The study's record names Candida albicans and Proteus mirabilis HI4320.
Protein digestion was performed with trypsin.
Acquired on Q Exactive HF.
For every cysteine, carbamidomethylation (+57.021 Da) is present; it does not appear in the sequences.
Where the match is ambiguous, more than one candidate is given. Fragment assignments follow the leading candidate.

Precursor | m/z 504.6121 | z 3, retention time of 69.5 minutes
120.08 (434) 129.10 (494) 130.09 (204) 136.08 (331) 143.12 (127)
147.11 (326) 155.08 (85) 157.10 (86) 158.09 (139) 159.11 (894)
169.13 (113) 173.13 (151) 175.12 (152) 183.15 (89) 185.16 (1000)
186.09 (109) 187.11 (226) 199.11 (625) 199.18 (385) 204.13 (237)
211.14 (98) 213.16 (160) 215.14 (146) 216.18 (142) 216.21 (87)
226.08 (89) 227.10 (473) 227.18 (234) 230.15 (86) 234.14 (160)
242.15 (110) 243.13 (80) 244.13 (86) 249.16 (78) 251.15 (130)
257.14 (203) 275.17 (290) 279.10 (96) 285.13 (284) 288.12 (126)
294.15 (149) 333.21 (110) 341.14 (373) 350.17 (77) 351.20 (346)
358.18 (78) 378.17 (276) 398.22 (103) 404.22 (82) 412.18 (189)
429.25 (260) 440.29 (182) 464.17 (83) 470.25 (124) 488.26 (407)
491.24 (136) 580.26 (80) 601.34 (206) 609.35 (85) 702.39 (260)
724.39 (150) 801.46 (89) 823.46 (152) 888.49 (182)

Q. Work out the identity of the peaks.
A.
* 147.11 = y1
* 204.13 = y2
* 351.20 = y3
* 488.26 = y4
* 601.34 = y5
* 702.39 = y6
* 801.46 = y7
* 888.49 = y8
* 213.16 = b2
* 129.10 = y1-H2O
* 130.09 = y1-NH3
* 187.11 = y2-NH3
* 470.25 = y4-H2O
* 185.16 = a2
* 341.14 = int(PEN)
* 398.22 = int(LHF)
* 412.18 = int(PENA)
* 120.08 = immonium F

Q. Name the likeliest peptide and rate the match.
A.
  VLPENASVTLHFGK (prob. 0.99)

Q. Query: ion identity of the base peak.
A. The peak at m/z 185.16 is a2: the first 2 residues (VL), charge 1+, minus CO.

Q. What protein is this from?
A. DNA topoisomerase 4 subunit A (parC, B4F2J2, Proteus mirabilis), residues 933 to 946.